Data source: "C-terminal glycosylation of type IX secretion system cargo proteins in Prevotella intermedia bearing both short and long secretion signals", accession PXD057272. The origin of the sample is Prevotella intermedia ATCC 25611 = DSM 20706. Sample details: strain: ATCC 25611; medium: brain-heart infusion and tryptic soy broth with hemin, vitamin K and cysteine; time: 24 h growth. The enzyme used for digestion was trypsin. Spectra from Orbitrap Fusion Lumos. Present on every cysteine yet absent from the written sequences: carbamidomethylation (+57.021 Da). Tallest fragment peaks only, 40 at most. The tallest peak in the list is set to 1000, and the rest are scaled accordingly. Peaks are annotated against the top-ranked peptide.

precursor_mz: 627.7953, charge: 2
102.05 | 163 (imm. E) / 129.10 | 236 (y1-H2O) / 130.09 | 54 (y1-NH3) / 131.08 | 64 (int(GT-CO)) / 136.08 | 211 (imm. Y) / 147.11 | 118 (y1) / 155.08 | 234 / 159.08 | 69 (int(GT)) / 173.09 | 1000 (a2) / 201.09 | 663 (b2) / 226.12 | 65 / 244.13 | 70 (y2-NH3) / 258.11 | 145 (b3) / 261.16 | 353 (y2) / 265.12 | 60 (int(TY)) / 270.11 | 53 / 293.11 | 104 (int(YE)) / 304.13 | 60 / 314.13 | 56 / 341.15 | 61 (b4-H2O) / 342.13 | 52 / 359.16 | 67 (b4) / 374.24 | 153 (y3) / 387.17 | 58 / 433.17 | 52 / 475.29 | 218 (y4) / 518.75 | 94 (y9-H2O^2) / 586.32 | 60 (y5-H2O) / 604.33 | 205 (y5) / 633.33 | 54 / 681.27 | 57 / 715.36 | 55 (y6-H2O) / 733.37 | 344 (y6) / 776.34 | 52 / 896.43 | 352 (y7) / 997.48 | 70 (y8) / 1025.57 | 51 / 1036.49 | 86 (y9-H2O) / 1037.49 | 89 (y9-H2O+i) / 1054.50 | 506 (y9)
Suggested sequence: AEGTYEETLNK
Confidence in the match: almost certain, 99%
PTMs: none; Chemical formula: C53H83N13O22; Bond coverage: 9 of 10; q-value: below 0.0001; Measured neutral mass: 1253.576 Da; Order not fixed by the main ion series: A1-E2